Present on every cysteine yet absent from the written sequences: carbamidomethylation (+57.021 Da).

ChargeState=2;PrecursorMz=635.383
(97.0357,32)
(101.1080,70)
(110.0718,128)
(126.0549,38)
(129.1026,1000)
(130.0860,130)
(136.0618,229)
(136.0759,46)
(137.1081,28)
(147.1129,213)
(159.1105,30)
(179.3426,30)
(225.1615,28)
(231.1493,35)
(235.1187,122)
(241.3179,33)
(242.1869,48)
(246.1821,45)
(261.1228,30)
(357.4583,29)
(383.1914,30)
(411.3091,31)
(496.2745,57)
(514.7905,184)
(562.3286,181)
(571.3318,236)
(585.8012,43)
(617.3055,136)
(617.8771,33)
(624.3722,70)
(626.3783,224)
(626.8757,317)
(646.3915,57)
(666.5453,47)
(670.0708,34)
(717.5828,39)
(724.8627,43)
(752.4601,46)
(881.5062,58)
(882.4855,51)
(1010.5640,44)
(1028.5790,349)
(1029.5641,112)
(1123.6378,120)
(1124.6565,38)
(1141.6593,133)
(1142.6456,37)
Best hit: KLFEKKYSVK - very high, 99%
Elemental formula: C61H100N14O15
Monoisotopic mass: 1268.7493 Da
Protein match: TATA box-binding protein-associated factor RNA polymerase I subunit B (TAF1B, Q53T94)
Position in protein: 567-576
Neutral mass: 1268.751 Da
Ion assignments:
101.1080  a1
129.1026  y1-H2O
130.0860  y1-NH3
136.0759  Imm-Y
147.1129  y1
225.1615  b2-NH3
242.1869  b2
246.1821  y2
496.2745  y4
514.7905  y8++
562.3286  b9++
571.3318  y9++
624.3722  y5
626.3783  precursor-H2O++
626.8757  precursor-NH3++
646.3915  b5
752.4601  y6
881.5062  y7
1010.5640  y8-H2O
1028.5790  y8
1123.6378  b9
1141.6593  y9

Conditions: The sample was prepared from Homo sapiens. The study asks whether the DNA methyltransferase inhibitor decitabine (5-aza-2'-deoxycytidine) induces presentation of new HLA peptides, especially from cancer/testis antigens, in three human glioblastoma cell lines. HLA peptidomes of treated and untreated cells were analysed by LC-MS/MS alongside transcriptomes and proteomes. The sample: material: glioblastoma cell line cells. Fragmented by HCD.